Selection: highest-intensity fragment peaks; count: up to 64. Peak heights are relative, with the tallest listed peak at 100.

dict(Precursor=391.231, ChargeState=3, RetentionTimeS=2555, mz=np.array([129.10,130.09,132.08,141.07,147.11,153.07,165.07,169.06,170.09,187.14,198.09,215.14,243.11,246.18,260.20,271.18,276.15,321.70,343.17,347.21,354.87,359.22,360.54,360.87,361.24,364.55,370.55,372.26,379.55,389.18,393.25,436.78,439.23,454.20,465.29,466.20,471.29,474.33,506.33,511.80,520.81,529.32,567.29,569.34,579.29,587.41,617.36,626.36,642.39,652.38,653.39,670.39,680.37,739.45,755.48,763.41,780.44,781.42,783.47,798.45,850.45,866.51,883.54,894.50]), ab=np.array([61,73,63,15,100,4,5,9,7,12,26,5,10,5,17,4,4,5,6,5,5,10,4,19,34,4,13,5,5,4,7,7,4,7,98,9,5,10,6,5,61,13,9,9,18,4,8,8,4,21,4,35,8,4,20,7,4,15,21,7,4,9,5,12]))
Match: [Carbamidomethyl]-GQGERIITIK (confidence 0.85) or none of these (confidence 0.15)
Chemical formula: C50H90N16O16
Monoisotopic mass: 1170.6721 Da
Intensity explained: 51%
Bond coverage: 9 of 9
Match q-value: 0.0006
Protein match: Ankyrin repeat domain-containing protein 17 isoform X1 (LOC113496677, A0A7E5VUF2)
Residues: 1950-1959
Protein's organism: Trichoplusia ni
Measured neutral mass: 1170.671 Da
Matched peaks: 147.11 y1; 260.20 y2; 361.24 y3; 474.33 y4; 587.41 y5; 372.26 y6^2+; 436.78 y7^2+; 465.29 y8^2+; 529.32 y9^2+; 243.11 b2; 129.10 y1-H2O; 130.09 y1-NH3; 520.81 y9-NH3^2+; 187.14 int IT-CO; 215.14 int IT; 343.17 int GER

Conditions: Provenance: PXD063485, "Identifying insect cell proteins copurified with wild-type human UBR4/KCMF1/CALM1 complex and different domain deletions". Derived from Trichoplusia ni. Sample details: strain: High Five cells; material: purified recombinant human UBR4/KCMF1/CALM1 complex with copurified insect proteins; extract: HisTrap affinity and size-exclusion purification. enzyme=trypsin. The spectra come from Orbitrap Exploris 480, and fragmentation was by HCD.